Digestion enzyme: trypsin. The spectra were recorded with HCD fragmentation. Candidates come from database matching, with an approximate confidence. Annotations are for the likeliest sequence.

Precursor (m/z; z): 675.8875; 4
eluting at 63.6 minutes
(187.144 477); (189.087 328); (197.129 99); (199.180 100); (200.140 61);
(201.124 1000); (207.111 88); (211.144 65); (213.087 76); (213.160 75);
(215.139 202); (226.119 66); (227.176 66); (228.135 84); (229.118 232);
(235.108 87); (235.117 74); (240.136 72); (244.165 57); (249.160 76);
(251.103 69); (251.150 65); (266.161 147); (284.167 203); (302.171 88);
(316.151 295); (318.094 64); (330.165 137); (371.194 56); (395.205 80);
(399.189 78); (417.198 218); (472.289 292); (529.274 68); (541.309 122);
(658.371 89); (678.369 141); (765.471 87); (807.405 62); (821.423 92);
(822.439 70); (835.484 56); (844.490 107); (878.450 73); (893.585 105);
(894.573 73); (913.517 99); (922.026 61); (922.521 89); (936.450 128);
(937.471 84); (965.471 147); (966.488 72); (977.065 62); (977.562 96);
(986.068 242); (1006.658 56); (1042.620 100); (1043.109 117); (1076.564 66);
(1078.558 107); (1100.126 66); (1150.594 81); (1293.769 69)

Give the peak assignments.
b2 (201.124); y2-H2O (266.161); b3 (302.171); int SLD (316.151); b4-H2O (371.194); y7-H2O(2+) (395.205); int TSLD (417.198); y5 (541.309); y6 (678.369); y7 (807.405); y8 (878.450); y9 (965.471); y17-H2O(2+) (977.065); y17-NH3(2+) (977.562); y17(2+) (986.068); y18(2+) (1042.620); y10 (1078.558); y19(2+) (1100.126)

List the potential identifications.
TVTSLDLPVLRWLKLSAEHGSLHK, very high, 99%